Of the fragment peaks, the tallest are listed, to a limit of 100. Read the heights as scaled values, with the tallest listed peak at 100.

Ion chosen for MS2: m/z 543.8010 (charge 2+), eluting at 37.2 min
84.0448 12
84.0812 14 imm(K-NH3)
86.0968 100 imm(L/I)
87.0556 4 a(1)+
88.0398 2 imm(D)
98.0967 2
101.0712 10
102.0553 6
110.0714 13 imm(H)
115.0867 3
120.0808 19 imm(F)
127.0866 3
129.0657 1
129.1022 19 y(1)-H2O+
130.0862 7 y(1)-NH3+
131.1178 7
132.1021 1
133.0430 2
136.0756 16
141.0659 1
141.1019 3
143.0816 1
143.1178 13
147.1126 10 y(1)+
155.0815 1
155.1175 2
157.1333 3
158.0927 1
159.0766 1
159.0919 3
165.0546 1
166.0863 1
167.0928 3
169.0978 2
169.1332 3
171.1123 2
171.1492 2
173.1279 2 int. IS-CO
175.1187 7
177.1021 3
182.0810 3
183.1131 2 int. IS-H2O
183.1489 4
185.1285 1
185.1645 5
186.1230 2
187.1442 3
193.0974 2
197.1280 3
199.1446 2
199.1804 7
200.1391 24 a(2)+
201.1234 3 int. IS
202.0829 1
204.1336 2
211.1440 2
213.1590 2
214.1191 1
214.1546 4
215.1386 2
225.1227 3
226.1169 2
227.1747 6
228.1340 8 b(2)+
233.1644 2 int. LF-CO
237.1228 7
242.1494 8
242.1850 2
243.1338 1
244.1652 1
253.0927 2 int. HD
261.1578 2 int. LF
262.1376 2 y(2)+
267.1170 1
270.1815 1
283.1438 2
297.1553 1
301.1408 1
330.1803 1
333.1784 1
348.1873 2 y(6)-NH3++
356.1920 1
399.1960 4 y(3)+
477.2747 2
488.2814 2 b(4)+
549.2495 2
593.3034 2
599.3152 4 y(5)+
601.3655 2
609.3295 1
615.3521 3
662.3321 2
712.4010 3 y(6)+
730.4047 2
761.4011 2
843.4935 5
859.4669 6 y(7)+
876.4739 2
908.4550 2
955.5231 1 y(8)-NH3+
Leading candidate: [Carbamidomethyl]-GLFISIHDK - 0.65; or none of these - 0.35
Measured neutral mass: 1085.587 Da

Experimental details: Recorded for this sample: material: lung. Digestion of the proteins employed trypsin. How were the ions fragmented? By HCD.